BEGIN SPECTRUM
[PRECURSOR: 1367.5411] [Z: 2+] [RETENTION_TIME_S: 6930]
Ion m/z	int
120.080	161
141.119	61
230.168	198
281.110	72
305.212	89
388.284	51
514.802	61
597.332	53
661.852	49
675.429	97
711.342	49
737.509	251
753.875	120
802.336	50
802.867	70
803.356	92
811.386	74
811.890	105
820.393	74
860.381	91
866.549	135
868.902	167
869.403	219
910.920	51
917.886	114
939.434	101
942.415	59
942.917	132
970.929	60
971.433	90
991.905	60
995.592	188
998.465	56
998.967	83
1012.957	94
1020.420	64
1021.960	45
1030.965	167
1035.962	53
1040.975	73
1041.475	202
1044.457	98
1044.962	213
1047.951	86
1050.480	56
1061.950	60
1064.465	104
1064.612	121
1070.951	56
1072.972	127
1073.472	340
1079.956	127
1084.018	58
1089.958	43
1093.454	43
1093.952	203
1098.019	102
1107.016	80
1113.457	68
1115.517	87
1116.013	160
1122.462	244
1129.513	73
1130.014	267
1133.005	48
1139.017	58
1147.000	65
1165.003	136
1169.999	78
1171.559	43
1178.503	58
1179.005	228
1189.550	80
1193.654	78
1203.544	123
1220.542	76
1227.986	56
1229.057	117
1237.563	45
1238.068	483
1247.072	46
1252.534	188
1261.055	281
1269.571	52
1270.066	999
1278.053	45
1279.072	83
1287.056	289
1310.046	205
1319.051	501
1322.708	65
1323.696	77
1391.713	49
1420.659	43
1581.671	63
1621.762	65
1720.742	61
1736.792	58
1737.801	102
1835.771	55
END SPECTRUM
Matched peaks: 281.110 [y2 +FD], 802.336 [y7], 737.509 [b1 +(+304.21)-K(+304.21)], 866.549 [b2 +E], 995.592 [b3 +E], 1420.659 [b6 +S(+79.97)EE], 1064.612 [b4-H3PO4], 1193.654 [b5-H3PO4], 802.867 [b8-H3PO4 2+], 860.381 [b9-H3PO4 2+], 917.886 [b10-H3PO4 2+], 1093.454 [b13-H3PO4 2+], 1178.503 [b15-H3PO4 2+], 120.080 [Imm-F], 305.212 [cleaved tag]
Candidate: (+304.21)-K(+304.21)EES(+79.97)EES(+79.97)DDDM(+15.99)GFGLFD
Posterior probability: 90%
Formula: C97[13C]14H168N20[15N]4O49P2S
Calculated mass: 2733.0939 Da
Error: -9.6 ppm
Matched intensity: 13%
Cleavages seen: 6 of 16
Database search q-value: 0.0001
Measured neutral mass: 2733.068 Da
Order not shown by the fragments: S4-E6, S7-D10, M11-L15, F16-D17

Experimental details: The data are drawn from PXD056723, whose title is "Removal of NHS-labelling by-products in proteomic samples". Species in the dataset: Homo sapiens and Bos taurus. Experimental condition: strain: Expi293; material: cell line tryptic peptides; treatment: pooled quench conditions; extract: phosphopeptide enriched (Zr IMAC); pooled channels: Tris, hydroxylamine, methylamine quench. Digestion enzyme: trypsin. For these measurements the instrument was Orbitrap Ascend and fragmentation was done by HCD.